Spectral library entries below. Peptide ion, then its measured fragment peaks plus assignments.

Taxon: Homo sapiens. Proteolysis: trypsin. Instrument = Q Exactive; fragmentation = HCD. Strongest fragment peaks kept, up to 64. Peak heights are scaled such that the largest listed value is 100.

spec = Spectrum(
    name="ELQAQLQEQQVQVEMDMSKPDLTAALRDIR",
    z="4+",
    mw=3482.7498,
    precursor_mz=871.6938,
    ms2={101.071: (33, "Q immonium"), 129.066: 7, 129.102: 7, 131.118: 5, 175.119: (9, "y1"), 183.076: 6, 197.128: 14, 200.103: (21, "int. QA"), 215.139: (16, "a2"), 225.123: (16, "b2-H2O"), 228.134: (7, "int. QV"), 240.097: (10, "int. QE-H2O"), 242.149: (20, "int. LQ"), 243.133: (6, "b2"), 257.124: (6, "int. QQ"), 258.108: (10, "int. QE"), 288.202: (100, "y2"), 311.135: 11, 313.186: (6, "int. LQA"), 328.161: (12, "int. QAQ"), 353.181: (53, "b3-H2O"), 368.156: (10, "int. QEQ-H2O"), 369.139: 6, 371.192: (24, "b3"), 386.166: (10, "int. QEQ"), 424.218: (25, "b4-H2O"), 441.245: (7, "int. LQAQ"), 442.227: (11, "b4"), 497.198: 7, 514.813: (7, "y9 2+"), 552.277: (9, "b5-H2O"), 570.287: (12, "b5"), 596.265: 6, 620.852: (20, "y11 2+"), 665.359: (8, "b6-H2O"), 683.372: (8, "b6"), 684.900: (6, "y12 2+"), 724.699: 7, 728.416: (10, "y13 2+"), 793.935: (28, "y14 2+"), 800.407: 5, 843.094: 11, 851.449: (19, "y15 2+"), 916.969: (24, "y16 2+"), 928.463: 11, 953.506: 8, 972.490: (15, "y17-H2O 2+"), 981.490: (49, "y17 2+"), 1028.621: (9, "y9"), 1031.025: (40, "y18 2+"), 1086.048: (10, "y19-H2O 2+"), 1086.545: (25, "y19-NH3 2+"), 1095.053: (50, "y19 2+"), 1144.588: (32, "y20 2+"), 1153.571: 5, 1200.104: (7, "y21-NH3 2+"), 1208.616: (15, "y21 2+"), 1249.091: 6, 1264.136: (6, "y22-NH3 2+"), 1272.646: (10, "y22 2+"), 1328.662: (5, "y23-NH3 2+"), 1337.168: (18, "y23 2+"), 1401.198: (5, "y24 2+"), 1458.243: 7}
)
ID confidence: 99%

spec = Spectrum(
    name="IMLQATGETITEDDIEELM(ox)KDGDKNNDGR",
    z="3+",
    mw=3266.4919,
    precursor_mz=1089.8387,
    ms2={101.071: (9, "Q immonium"), 131.118: 10, 169.133: 30, 200.103: (8, "int. QA"), 217.137: (76, "a2"), 232.140: (57, "y2"), 242.150: (39, "int. LQ"), 245.132: (100, "b2"), 288.118: (7, "int. TGE"), 313.186: (18, "int. LQA"), 358.215: (24, "b3"), 373.190: (23, "int. MLQ"), 375.242: 11, 444.227: (22, "int. MLQA"), 486.274: (12, "b4"), 527.263: 7, 557.310: (12, "b5"), 575.251: (9, "y5"), 703.346: (40, "y6"), 875.396: (53, "y8"), 875.908: 7, 932.917: (7, "y16 2+"), 933.419: (9, "y16 2+ isotope"), 965.097: 13, 990.424: (23, "y9"), 1055.453: 10, 1073.477: (11, "y19-CH4SO 2+"), 1073.979: (18, "y19-CH4SO 2+ isotope"), 1105.476: (27, "y19 2+"), 1105.978: (43, "y19 2+ isotope"), 1118.515: (10, "y10"), 1130.520: 8, 1162.021: (13, "y20 2+"), 1162.519: (25, "y20 2+ isotope"), 1180.546: (10, "y21-CH4SO 2+"), 1181.045: (16, "y21-CH4SO 2+ isotope"), 1212.542: (18, "y21 2+"), 1213.045: (38, "y21 2+ isotope"), 1245.565: 7, 1265.560: (11, "y11"), 1273.575: (17, "y23-CH4SO 2+"), 1274.077: (32, "b23-H2O 2+"), 1277.567: 18, 1297.071: (16, "y23-NH3 2+"), 1305.578: (25, "y23 2+"), 1306.077: (75, "y23 2+ isotope"), 1315.601: 8, 1324.101: (15, "y24-CH4SO 2+"), 1324.602: (39, "y24-CH4SO 2+ isotope"), 1347.594: (16, "y24-NH3 2+"), 1351.117: 9, 1356.100: (30, "y24 2+"), 1356.601: (75, "y24 2+ isotope"), 1359.620: (15, "y25-CH4SO 2+"), 1360.119: (34, "y25-CH4SO 2+ isotope"), 1383.117: (20, "y25-NH3 2+"), 1391.619: (21, "y25 2+"), 1392.119: 84, 1415.635: 12, 1424.153: 7, 1447.142: (9, "y26-NH3 2+"), 1447.637: (22, "y26-NH3 2+ isotope"), 1456.149: 16, 1512.693: 14}
)
ID confidence: 99%

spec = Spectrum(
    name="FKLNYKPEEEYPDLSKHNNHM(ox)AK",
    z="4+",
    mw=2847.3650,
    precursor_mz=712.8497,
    ms2={120.081: (17, "F immonium"), 129.102: (100, "y1-H2O"), 136.076: (9, "Y immonium"), 155.118: 4, 213.087: 4, 219.116: 21, 227.103: 4, 228.134: 11, 231.149: 4, 247.111: 12, 250.119: 4, 270.181: 4, 276.171: (15, "b2"), 292.165: 9, 360.195: 14, 365.186: (3, "y3"), 389.254: (6, "b3"), 391.197: (5, "int. LNY"), 434.198: (6, "y7 2+"), 469.897: (5, "y12 3+"), 485.187: (4, "int. PEEE"), 534.280: 4, 566.302: (4, "y10-CH4SO 2+"), 598.302: (8, "y10 2+"), 648.251: (5, "int. PEEEY"), 667.343: 3, 672.344: (8, "y12-CH4SO 2+"), 676.078: (3, "y22 4+"), 676.330: (9, "y22 4+ isotope"), 676.580: (4, "y22 4+ 2nd isotope"), 685.642: (4, "y17 3+"), 691.351: 4, 696.846: (3, "p-CH4SO 4+"), 697.101: (4, "p-CH4SO 4+ isotope"), 697.346: (4, "p-CH4SO 4+ 2nd isotope"), 703.793: 4, 704.344: (19, "y12 2+"), 707.356: 4, 708.843: 3, 728.341: (4, "y18 3+"), 728.678: (5, "y18 3+ isotope"), 730.327: (5, "y6"), 753.873: (3, "y13-CH4SO 2+"), 775.380: 9, 785.873: (6, "y13 2+"), 794.454: (3, "b6"), 803.390: (4, "y7-CH4SO"), 820.712: (6, "y20 3+"), 824.908: 4, 837.073: 6, 853.424: 19, 858.407: (17, "y21 3+"), 867.387: (7, "y7"), 888.942: 26, 891.380: 4, 914.917: (3, "y15 2+"), 936.979: 3, 945.484: 23, 995.961: (12, "y17-CH4SO 2+"), 998.519: 3, 1019.451: (8, "y17-NH3 2+"), 1027.964: (26, "y17 2+"), 1082.512: (3, "y9"), 1407.676: (4, "y12")}
)
ID confidence: 99%